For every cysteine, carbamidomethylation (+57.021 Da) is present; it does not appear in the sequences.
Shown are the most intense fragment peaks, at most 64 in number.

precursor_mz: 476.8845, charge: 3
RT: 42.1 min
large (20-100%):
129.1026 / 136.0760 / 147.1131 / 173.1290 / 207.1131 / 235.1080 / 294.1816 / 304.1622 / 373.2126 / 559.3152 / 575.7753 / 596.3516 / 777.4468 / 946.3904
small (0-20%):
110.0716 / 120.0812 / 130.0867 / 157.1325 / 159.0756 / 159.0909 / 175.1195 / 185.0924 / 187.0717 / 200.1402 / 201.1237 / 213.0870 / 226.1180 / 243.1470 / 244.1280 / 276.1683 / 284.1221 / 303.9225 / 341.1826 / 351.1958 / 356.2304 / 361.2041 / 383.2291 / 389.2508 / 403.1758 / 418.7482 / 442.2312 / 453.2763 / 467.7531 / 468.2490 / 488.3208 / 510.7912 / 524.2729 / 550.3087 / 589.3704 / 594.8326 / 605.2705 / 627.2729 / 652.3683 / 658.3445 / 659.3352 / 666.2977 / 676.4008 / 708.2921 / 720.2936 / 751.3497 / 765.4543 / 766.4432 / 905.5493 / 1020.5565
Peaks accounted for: 175.1195 = y1+ +R | 304.1622 = y2+ +E | 605.2705 = y4+ +WD | 720.2936 = y5+ +D | 946.3904 = y7+ +PE | 666.2977 = y11++ | 213.0870 = b2+ +PD | 284.1221 = b3+ +A | 185.0924 = a2+ | 159.0909 = W immonium
Best hit: PDAAKPEDWDER
Match confidence: 0.90
Mods: none | Elemental formula: C61H89N17O23 | Monoisotopic mass: 1427.6317 Da | Explained intensity: 12% | Bond coverage: 8 of 11 | Protein: Calreticulin (Calr, P14211) | Protein's organism: Mus musculus | Observed mass: 1427.632 Da | Cleavage: one end was not made by the enzyme | Order not shown by the fragments: A4-K5, P6-E7, W9-D10

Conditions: The sample originates from Mus musculus. The sample: genotype: wild type; health: healthy. Protein cleavage by trypsin. Acquisition: HCD on Q Exactive HF-X.